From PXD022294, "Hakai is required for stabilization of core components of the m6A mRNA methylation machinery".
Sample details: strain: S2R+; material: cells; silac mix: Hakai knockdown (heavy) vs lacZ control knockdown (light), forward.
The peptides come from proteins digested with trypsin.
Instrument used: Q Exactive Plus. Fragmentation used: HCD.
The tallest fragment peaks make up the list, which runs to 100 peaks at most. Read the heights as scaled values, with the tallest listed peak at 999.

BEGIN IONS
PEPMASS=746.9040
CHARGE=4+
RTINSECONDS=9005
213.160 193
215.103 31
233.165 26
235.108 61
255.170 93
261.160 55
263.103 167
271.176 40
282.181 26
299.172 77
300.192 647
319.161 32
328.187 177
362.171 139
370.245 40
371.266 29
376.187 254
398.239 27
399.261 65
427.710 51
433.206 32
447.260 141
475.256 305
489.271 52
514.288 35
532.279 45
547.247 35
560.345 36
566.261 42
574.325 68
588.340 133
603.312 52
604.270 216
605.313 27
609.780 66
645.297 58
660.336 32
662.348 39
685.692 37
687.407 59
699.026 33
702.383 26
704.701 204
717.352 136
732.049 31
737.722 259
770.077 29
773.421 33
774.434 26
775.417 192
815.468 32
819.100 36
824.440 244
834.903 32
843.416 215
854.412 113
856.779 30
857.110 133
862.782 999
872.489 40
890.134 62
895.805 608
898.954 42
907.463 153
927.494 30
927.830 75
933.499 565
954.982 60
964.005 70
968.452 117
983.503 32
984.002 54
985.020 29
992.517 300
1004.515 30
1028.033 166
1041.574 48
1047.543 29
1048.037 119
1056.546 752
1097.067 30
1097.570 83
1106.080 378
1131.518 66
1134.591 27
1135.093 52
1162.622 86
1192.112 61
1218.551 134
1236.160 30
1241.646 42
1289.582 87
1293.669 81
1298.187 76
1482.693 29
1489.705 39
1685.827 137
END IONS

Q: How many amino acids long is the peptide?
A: Length: 29 residues.

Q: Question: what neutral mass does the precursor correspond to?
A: It comes to 2983.587 Da, via (m/z − 1.00728) × 4.

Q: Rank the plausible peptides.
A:
- SVLVDFLVGAGIKPVSIASYNHLGNNDGK, high

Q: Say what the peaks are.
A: 862.782 (y25 3+), 1056.546 (y21 2+), 300.192 (b3), 895.805 (y26 3+), 933.499 (y27 3+), 1106.080 (y22 2+), 475.256 (internal LVDF), 992.517 (y19 2+), 737.722 (y22 3+), 376.187 (internal DFL), 824.440 (y24 3+), 604.270 (y6), 843.416 (y16 2+), 704.701 (y21 3+), 213.160 (internal VL), 775.417 (y23 3+), 328.187 (internal LVD), 263.103 (internal DF), 1028.033 (y20 2+), 907.463 (y17 2+), 362.171 (internal VDF), 1685.827 (y16), 717.352 (y7), 1218.551 (y11), 1048.037 (y21-NH3 2+), 968.452 (y9), 854.412 (y8), 1289.582 (y12), 1162.622 (y23 2+), 1097.570 (y22-NH3 2+), 1293.669 (y25 2+), 299.172 (internal GAGI), 927.830 (b27 3+), 964.005 (y18 2+), 1131.518 (y10), 609.780 (y11 2+), 399.261 (b4), 235.108 (internal DF-CO), 645.297 (y12 2+), 261.160 (internal FL), 984.002 (y19-NH3 2+), 427.710 (y8 2+), 898.954 (y17-NH3 2+), 566.261 (y10 2+), 370.245 (internal AGIK), 1489.705 (y14), 685.692 (y20 3+), 514.288 (b5), 547.247 (y5), 433.206 (y4), 834.903 (y16-NH3 2+), 319.161 (y3), 983.503 (y19-H2O 2+), 215.103 (internal VD), 1236.160 (y24 2+), 1097.067 (y22-H2O 2+), 1047.543 (y21-H2O 2+), 371.266 (a4), 605.313 (y17 3+), 282.181 (b3-H2O), 774.434 (b7), 233.165 (internal FL-CO)

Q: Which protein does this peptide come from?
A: Inositol-3-phosphate synthase (Inos, O97477), residues 317 to 345.